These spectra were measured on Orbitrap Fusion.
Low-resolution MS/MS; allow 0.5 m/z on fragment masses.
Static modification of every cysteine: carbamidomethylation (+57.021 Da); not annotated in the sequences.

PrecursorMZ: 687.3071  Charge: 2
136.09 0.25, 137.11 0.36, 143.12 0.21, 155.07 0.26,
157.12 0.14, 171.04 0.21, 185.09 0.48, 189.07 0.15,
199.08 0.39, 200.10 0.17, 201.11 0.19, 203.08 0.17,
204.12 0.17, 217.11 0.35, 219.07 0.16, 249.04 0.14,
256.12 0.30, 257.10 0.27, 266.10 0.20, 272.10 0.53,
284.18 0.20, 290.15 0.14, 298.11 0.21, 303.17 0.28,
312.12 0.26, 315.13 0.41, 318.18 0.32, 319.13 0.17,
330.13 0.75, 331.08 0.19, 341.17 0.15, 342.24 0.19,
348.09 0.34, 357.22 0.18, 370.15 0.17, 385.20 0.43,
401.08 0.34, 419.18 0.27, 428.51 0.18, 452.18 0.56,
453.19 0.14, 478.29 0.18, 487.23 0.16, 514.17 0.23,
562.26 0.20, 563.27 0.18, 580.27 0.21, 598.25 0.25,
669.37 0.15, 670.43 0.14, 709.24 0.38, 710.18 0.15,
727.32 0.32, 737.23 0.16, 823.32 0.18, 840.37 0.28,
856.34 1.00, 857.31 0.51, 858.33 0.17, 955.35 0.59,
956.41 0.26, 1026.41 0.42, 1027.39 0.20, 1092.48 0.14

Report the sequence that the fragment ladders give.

From precursor m/z 687.3071 and charge 2+, the neutral mass comes to 1372.600 Da.

Here is the y series, read from the C-terminus and starting from water plus a proton (19.018):
y 155.07: +136.05 = an unread stretch
y 315.13: +160.06 = C(+57.02)
y 452.18: +137.05 = H
y 580.27: +128.09 = K/Q
y 709.24: +128.97 = E
y 856.34: +147.10 = F
y 955.35: +99.01 = V
y 1026.41: +71.06 = A
Delta (MH+ - last y): 347.20 = an unread stretch

We read the b series from the N-terminus, starting from a proton (1.007):
b2 217.11: +216.10 = a gap that could be D + T, or E + S
b3 348.09: +130.98 = M
b4 419.18: +71.09 = A

What the steps support is {216.10}MAVFE(K/Q)HC{136.05}; they leave the rest open.

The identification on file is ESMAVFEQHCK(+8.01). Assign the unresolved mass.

Gap 216.10 -> ES (216.075)
Gap 136.05 -> K(+8.01) (136.109)
Total: 1372.600 Da calculated, 1372.600 Da from the precursor.

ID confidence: 0.99
Explained peaks: 155.07 = y1, 315.13 = y2, 452.18 = y3, 580.27 = y4, 709.24 = y5, 856.34 = y6, 955.35 = y7, 478.29 = y7++, 1026.41 = y8, 217.11 = b2, 348.09 = b3, 419.18 = b4, 137.11 = y1-H2O, 298.11 = y2-NH3, 562.26 = y4-H2O, 199.08 = b2-H2O, 330.13 = b3-H2O, 401.08 = b4-H2O, 189.07 = a2, 453.19 = y3 isotope, 710.18 = y5 isotope, 857.31 = y6 isotope, 956.41 = y7 isotope, 1027.39 = y8 isotope